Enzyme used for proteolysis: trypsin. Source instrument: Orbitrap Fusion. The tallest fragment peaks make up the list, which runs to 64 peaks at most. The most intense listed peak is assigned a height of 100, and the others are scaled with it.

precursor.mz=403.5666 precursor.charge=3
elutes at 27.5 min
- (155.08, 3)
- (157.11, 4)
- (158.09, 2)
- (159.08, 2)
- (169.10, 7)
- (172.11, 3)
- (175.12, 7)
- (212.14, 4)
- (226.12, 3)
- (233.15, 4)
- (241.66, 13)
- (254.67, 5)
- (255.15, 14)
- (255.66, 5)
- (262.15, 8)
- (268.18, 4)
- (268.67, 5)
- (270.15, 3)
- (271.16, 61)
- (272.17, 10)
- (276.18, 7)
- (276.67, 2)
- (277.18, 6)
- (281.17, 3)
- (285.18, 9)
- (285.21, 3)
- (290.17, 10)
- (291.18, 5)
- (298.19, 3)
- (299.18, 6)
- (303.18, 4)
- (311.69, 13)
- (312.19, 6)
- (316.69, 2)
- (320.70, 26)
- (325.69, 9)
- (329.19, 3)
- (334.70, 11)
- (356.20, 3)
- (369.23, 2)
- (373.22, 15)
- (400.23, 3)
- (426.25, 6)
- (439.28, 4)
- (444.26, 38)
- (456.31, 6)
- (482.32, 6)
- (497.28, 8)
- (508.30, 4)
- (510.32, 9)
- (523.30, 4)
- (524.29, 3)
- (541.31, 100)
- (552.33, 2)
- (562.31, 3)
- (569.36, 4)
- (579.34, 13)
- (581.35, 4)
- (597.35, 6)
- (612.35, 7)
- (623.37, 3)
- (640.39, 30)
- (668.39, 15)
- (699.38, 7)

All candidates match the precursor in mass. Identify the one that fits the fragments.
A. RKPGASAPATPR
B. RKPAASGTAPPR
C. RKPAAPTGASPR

Answer: A

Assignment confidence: high, 99%
Peak annotations: 155.08 [PG internal]; 157.11 [y1-18]; 158.09 [y1-17]; 159.08 [AS internal]; 169.10 [AP internal]; 175.12 [y1]; 226.12 [PGA internal]; 255.15 [y2-17]; 255.66 [b5^2]; 262.15 [y5-18^2]; 268.18 [b2-17]; 270.15 [PAT internal]; 271.16 [y5^2]; 272.17 [y2]; 285.21 [b2]; 290.17 [b6-18^2]; 299.18 [b6^2]; 325.69 [b7-18^2]; 334.70 [b7^2]; 356.20 [y3-17]; 373.22 [y3]; 426.25 [y4-18]; 439.28 [b4]; 444.26 [y4]; 482.32 [a5]; 510.32 [b5]; 523.30 [y5-18]; 524.29 [y5-17]; 541.31 [y5]; 569.36 [a6]; 579.34 [b6-18]; 597.35 [b6]; 612.35 [y6]; 640.39 [a7]; 668.39 [b7]; 699.38 [y7]